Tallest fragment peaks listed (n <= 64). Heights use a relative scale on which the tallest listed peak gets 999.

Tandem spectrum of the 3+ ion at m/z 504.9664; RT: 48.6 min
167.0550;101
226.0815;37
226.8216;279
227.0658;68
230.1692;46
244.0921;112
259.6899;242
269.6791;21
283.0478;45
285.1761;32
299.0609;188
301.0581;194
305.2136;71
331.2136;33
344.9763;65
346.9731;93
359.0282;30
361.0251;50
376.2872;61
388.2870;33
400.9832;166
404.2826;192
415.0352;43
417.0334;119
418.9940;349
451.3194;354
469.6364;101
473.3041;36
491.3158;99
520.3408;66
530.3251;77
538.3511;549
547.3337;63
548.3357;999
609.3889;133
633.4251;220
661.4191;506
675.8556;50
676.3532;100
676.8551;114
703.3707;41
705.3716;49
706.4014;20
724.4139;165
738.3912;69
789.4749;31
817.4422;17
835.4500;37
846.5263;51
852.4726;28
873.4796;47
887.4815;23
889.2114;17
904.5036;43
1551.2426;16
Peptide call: (+304.21)-VSGIQDASK(+304.21)
Posterior probability: 99%
PTMs: a TMTpro tag on the N-terminus and a TMTpro tag on K9; Chemical formula: C53[13C]14H115N13[15N]4O21; Precursor error: -2.0 ppm; Backbone bonds with an ion: 8 of 8; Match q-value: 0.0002; Protein: Uncharacterized protein (Bd3010, Q6MIY4); Residues: 387-395; Order taken from the database: none
Marked peaks:
m/z 451.3194: y1 +K(+304.21)
m/z 538.3511: y2 +S
m/z 269.6791: y2++
m/z 609.3889: y3 +A
m/z 724.4139: y4 +D
m/z 852.4726: y5 +Q
m/z 404.2826: b1 +(+304.21)-V
m/z 491.3158: b2 +S
m/z 548.3357: b3 +G
m/z 661.4191: b4 +I
m/z 789.4749: b5 +Q
m/z 904.5036: b6 +D
m/z 706.4014: y4-H2O
m/z 835.4500: y5-NH3
m/z 473.3041: b2-H2O
m/z 530.3251: b3-H2O
m/z 887.4815: b6-NH3
m/z 376.2872: a1
m/z 520.3408: a3
m/z 633.4251: a4
m/z 244.0921: int QD
m/z 305.2136: tag ion

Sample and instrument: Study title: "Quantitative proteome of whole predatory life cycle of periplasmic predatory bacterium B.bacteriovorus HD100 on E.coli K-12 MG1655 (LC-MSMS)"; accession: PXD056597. Material from Bdellovibrio bacteriovorus HD100 was analysed. Sample details: strain: HD100 and K-12 MG1655; material: cell pellet; genotype: wild type; medium: Ca/HEPES buffer. The digestion used trypsin. Instrument of acquisition: Orbitrap Fusion Lumos.